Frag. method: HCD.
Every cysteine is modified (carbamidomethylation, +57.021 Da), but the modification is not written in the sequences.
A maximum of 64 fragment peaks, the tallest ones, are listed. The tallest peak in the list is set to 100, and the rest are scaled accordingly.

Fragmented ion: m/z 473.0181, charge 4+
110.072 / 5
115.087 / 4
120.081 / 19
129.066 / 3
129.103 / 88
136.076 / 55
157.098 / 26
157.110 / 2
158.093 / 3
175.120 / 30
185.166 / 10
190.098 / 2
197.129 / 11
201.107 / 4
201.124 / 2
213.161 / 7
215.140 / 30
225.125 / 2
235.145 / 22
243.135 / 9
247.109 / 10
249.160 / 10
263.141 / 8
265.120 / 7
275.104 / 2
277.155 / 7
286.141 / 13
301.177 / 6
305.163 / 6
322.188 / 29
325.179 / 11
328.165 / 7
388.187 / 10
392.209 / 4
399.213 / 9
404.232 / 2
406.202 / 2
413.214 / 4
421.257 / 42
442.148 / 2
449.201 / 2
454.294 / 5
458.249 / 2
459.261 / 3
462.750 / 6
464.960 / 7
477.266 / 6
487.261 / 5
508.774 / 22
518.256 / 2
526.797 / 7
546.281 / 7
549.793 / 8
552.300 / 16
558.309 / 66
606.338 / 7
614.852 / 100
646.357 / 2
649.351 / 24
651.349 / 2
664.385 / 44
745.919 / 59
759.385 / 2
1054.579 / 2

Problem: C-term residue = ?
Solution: Arginine, i.e. R.

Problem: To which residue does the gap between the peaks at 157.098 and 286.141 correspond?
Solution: Between the peaks lies a gap of 129.043, matching glutamate (E), for which the residue mass is 129.043.

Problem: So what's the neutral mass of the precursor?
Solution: 1888.043 Da, where the mass equals 4 times (m/z − 1.00728).

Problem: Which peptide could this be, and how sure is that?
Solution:
1. GVEIYVIVTRNVFSHR | 99%

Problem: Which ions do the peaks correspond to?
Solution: y1 (175.120), y3 (399.213), y4 (546.281), y7 2+ (458.249), y8 2+ (508.774), y9 2+ (558.309), y10 2+ (614.852), y11 2+ (664.385), b2 (157.098), b3 (286.141), b13 2+ (745.919), y1-H2O (157.110), y1-NH3 (158.093), y9-NH3 2+ (549.793), y10-NH3 2+ (606.338), a2 (129.103), internal VI-CO (185.166), internal VT (201.124), internal VI (213.161), internal EI-CO (215.140), internal EI-H2O (225.125), internal YV-CO (235.145), internal EI (243.135), internal IY-CO (249.160), internal YV (263.141), internal IY (277.155), H immonium (110.072), F immonium (120.081), Y immonium (136.076)

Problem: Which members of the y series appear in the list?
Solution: y1, y3, y4, y7, y8, y9, y10 and y11.

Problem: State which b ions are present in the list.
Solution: b2, b3 and b13.

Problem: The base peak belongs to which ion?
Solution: The peak at m/z 614.852 comes from y10 2+, that is, the last 10 residues (IVTRNVFSHR), charge 2+.